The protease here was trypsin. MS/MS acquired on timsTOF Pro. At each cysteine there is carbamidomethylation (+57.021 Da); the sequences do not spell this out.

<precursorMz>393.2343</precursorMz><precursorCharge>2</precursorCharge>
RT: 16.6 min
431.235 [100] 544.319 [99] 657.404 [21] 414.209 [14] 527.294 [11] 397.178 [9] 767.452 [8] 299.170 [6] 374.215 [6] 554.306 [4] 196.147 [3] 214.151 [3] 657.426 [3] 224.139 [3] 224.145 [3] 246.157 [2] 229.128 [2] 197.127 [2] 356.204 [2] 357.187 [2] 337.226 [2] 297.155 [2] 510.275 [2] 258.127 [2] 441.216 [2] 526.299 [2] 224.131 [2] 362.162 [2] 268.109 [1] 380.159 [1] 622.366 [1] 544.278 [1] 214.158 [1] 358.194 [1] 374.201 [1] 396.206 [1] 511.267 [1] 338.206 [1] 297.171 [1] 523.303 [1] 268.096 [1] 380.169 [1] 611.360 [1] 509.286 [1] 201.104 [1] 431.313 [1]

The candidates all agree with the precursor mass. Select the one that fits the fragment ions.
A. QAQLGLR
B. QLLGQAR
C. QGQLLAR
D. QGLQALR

B, QLLGQAR. The number of matched b and y ions is 2 for A, 6 for B, 3 for C and 3 for D.

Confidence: 0.99
Peaks accounted for: 246.157 (y2) | 374.215 (y3) | 431.235 (y4) | 544.319 (y5) | 657.404 (y6) | 611.360 (b6) | 229.128 (y2-NH3) | 356.204 (y3-H2O) | 357.187 (y3-NH3) | 414.209 (y4-NH3) | 527.294 (y5-NH3) | 224.139 (b2-H2O) | 337.226 (b3-H2O) | 338.206 (b3-NH3) | 214.158 (a2) | 299.170 (int(LGQ))